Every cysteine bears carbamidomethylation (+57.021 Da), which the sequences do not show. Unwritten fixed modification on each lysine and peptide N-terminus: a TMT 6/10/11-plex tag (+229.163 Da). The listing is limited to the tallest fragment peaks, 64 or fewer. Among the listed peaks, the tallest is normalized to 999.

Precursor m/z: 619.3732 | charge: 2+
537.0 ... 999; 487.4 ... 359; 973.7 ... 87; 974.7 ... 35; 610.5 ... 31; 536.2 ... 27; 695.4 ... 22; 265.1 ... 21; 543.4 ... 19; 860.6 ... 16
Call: SLLGPYLVF, probability 0.90
Calculated mass: 1236.7321 Da
Precursor mass error: -0.2 ppm
Explained intensity: 14%
Bonds covered: 3 of 8
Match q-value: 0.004
Species: Homo sapiens
Observed mass: 1236.732 Da
Residues whose order the peaks leave open: S1-L3, G4-Y6, V8-F9
Fragment matches:
* 973.7 = b7
* 974.7 = b7 13C
* 610.5 = prec-18^2+
* 695.4 = y6
* 265.1 = y2
* 543.4 = b3
* 860.6 = b6

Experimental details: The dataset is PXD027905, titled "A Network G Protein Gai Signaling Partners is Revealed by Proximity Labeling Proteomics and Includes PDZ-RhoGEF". The analysed material came from Homo sapiens. The protease here was trypsin. Instrument and fragmentation method: Orbitrap Fusion, CID. Fragment tolerance: 0.5 m/z.